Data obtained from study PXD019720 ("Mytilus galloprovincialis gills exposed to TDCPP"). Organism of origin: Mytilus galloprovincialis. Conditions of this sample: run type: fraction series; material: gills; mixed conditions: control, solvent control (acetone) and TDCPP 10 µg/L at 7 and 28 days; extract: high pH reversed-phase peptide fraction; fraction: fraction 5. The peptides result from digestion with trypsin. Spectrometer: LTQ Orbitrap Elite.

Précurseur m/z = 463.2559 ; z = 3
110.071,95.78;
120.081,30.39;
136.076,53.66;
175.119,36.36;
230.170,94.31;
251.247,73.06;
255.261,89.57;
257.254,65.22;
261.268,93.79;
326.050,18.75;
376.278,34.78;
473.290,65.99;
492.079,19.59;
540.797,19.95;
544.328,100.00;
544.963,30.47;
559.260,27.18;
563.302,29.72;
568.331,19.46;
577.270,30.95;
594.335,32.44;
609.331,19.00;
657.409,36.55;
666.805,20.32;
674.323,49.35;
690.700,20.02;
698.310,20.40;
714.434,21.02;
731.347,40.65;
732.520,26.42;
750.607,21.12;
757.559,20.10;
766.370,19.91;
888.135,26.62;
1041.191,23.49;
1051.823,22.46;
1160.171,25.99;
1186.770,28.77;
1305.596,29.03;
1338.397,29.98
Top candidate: (tmt)-AATAIGPESWR
Probability correct: 99%
Calculated monoisotopic mass: 1386.7459 Da
Error: +0.0 ppm
Matched intensity: 32%
Bond coverage: 6 of 10
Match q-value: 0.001
Source protein: Uncharacterized protein (MGAL_10B086824, A0A8B6F9D5)
Protein positions: 6-16
Taxon: Mytilus galloprovincialis
Labelled peaks:
110.071,95.78 = n/a;
120.081,30.39 = n/a;
136.076,53.66 = n/a;
175.119,36.36 = y1;
230.170,94.31 = intact tag;
251.247,73.06 = n/a;
255.261,89.57 = n/a;
257.254,65.22 = n/a;
261.268,93.79 = n/a;
326.050,18.75 = n/a;
376.278,34.78 = n/a;
473.290,65.99 = b3;
492.079,19.59 = n/a;
540.797,19.95 = n/a;
544.328,100.00 = b4;
544.963,30.47 = n/a;
559.260,27.18 = y4-H2O;
563.302,29.72 = n/a;
568.331,19.46 = n/a;
577.270,30.95 = y4;
594.335,32.44 = n/a;
609.331,19.00 = n/a;
657.409,36.55 = b5;
666.805,20.32 = n/a;
674.323,49.35 = y5;
690.700,20.02 = n/a;
698.310,20.40 = n/a;
714.434,21.02 = b6;
731.347,40.65 = y6;
732.520,26.42 = n/a;
750.607,21.12 = n/a;
757.559,20.10 = n/a;
766.370,19.91 = n/a;
888.135,26.62 = n/a;
1041.191,23.49 = n/a;
1051.823,22.46 = n/a;
1160.171,25.99 = n/a;
1186.770,28.77 = n/a;
1305.596,29.03 = n/a;
1338.397,29.98 = n/a